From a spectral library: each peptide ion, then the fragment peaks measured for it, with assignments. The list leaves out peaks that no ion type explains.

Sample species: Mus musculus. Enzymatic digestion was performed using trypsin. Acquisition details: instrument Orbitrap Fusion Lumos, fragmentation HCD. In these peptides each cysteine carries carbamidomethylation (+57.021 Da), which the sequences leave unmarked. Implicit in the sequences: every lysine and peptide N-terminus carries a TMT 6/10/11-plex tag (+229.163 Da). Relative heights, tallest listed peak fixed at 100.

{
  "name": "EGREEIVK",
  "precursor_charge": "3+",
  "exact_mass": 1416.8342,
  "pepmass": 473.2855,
  "mzs": [230.170, 286.671, 351.193, 359.213, 376.276, 415.714, 475.344, 521.790, 530.320, 555.309, 588.428, 684.351, 717.471, 813.393, 830.420, 846.513, 926.477, 943.504],
  "intensities": [60, 18, 7, 12, 100, 37, 91, 9, 35, 28, 37, 39, 12, 68, 8, 12, 16, 8],
  "assignment": ["cleaved tag", "b3^2", "b4^2", "b1", "y1", "b5^2", "y2", "b7^2", "y7^2", "b3-NH3", "y3", "b4-NH3", "y4", "b5-NH3", "b5", "y5", "b6-NH3", "b6"]
}
Est. probability: 0.99

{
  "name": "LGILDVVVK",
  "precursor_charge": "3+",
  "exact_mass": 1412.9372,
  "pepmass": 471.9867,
  "mzs": [229.118, 230.170, 315.259, 343.254, 376.276, 400.276, 475.344, 485.365, 513.360, 574.412, 598.449, 626.444, 673.480, 741.470, 788.507, 812.544, 840.538, 939.607],
  "intensities": [3, 11, 3, 5, 33, 14, 50, 9, 27, 16, 1, 9, 2, 100, 1, 4, 11, 1],
  "assignment": ["internal LD", "cleaved tag", "a1", "b1", "y1", "b2", "y2", "a3", "b3", "y3", "a4", "b4", "y4", "b5", "y5", "a6", "b6", "b7"]
}
Est. probability: 0.99

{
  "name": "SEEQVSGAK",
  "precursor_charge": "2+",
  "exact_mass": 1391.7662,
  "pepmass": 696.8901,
  "mzs": [230.170, 289.207, 317.202, 376.276, 418.250, 446.245, 447.313, 504.335, 547.292, 557.276, 573.356, 575.288, 591.366, 675.351, 687.885, 688.378, 690.435, 703.346, 774.419, 800.481, 801.466, 802.414, 818.493, 861.453, 871.435, 889.446, 928.459, 929.524, 946.467, 947.535, 989.508, 1017.504, 1076.578],
  "intensities": [87, 11, 18, 52, 16, 34, 15, 43, 20, 3, 3, 51, 96, 22, 42, 17, 42, 100, 24, 3, 15, 61, 36, 6, 11, 36, 6, 5, 24, 32, 11, 32, 21],
  "assignment": ["cleaved tag", "a1", "b1", "y1", "a2", "b2", "y2", "y3", "a3", "b3-H2O", "y4-H2O", "b3", "y4", "a4", "precursor-H2O^2", "precursor-NH3^2", "y5", "b4", "a5", "y6-H2O", "y6-NH3", "b5", "y6", "a6", "b6-H2O", "b6", "b7-H2O", "y7-H2O", "b7", "y7", "a8", "b8", "y8"]
}
Est. probability: 0.99

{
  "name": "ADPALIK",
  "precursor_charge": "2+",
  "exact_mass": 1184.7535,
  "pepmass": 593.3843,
  "mzs": [169.097, 230.170, 273.213, 282.181, 284.124, 301.207, 376.276, 395.265, 397.208, 416.235, 489.360, 513.287, 556.329, 584.324, 584.380, 602.444, 669.414, 673.481, 697.409, 770.534, 782.497, 810.492, 885.560],
  "intensities": [3, 38, 9, 7, 3, 14, 39, 2, 2, 100, 21, 3, 6, 14, 1, 17, 9, 8, 24, 99, 3, 13, 10],
  "assignment": ["internal PA", "cleaved tag", "a1", "internal PAL", "internal DPA", "b1", "y1", "internal PALI", "internal DPAL", "b2", "y2", "b3", "a4", "b4", "precursor-H2O^2", "y3", "a5", "y4", "b5", "y5", "a6", "b6", "y6"]
}
Est. probability: 0.99

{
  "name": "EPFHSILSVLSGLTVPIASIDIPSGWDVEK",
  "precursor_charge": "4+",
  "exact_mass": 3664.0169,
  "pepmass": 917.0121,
  "mzs": [173.128, 183.149, 201.123, 211.144, 230.170, 282.181, 316.150, 351.202, 359.213, 369.213, 370.700, 376.275, 387.187, 405.211, 414.216, 461.753, 470.758, 505.318, 527.300, 543.220, 561.811, 570.816, 573.802, 597.324, 603.334, 604.386, 611.345, 611.846, 620.350, 676.892, 711.404, 711.905, 719.413, 739.913, 748.918, 827.424, 846.979, 847.480, 905.495, 940.507, 962.513, 1049.547, 1053.593, 1122.611, 1128.587, 1146.598, 1221.683, 1239.690, 1259.684, 1352.771, 1353.779, 1374.709, 1375.712],
  "intensities": [7, 25, 7, 17, 23, 15, 6, 11, 7, 10, 10, 30, 7, 14, 36, 18, 19, 27, 36, 10, 64, 29, 12, 23, 13, 23, 43, 48, 10, 27, 10, 14, 27, 25, 11, 9, 36, 41, 9, 12, 17, 14, 12, 7, 7, 100, 7, 7, 6, 6, 7, 10, 11],
  "assignment": ["internal SI-CO", "internal PI-CO", "internal SI", "internal PI", "cleaved tag", "internal PIA", "internal SID", "y4-H2O^2", "b1", "internal PIAS", "b4^2", "y1", "internal ASID", "b5-H2O^2", "b5^2", "b6-H2O^2", "b6^2", "y2", "b7^2", "internal PSGWD", "b8-H2O^2", "b8^2", "y8^2", "internal PIASID", "b3", "y3", "b9-H2O^2", "b9-H2O^2 isotope", "b9^2", "b10^2", "b11-H2O^2", "b11-H2O^2 isotope", "y4", "b12-H2O^2", "b12^2", "b5", "b14-H2O^2", "b14-H2O^2 isotope", "y5", "b6", "y6", "y7", "b7", "b8-H2O", "y8-H2O", "y8", "b9-H2O", "b9", "y9", "b10", "b10 isotope", "y10", "y10 isotope"]
}
Est. probability: 0.99

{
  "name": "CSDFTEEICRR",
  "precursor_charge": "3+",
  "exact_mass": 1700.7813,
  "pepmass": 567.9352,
  "mzs": [120.081, 133.043, 175.119, 203.102, 230.170, 231.097, 302.671, 314.193, 362.206, 367.192, 390.201, 474.224, 477.232, 491.250, 555.772, 587.308, 592.259, 711.330, 716.351, 739.328, 822.364, 840.376, 845.393, 946.441, 969.418, 1098.460],
  "intensities": [36, 4, 30, 5, 22, 4, 13, 5, 4, 10, 10, 20, 7, 4, 21, 18, 100, 4, 20, 25, 8, 11, 14, 10, 11, 8],
  "assignment": ["imm(F)", "imm(C(cam))", "y1", "internal TE-CO", "cleaved tag", "internal TE", "y4^2", "y2-NH3", "a1", "y5^2", "b1", "y3-NH3", "b2", "y3", "y8^2", "y4-NH3", "b3", "a4", "y5-NH3", "b4", "b5-H2O", "b5", "y6-NH3", "y7-NH3", "b6", "b7"]
}
Est. probability: 0.99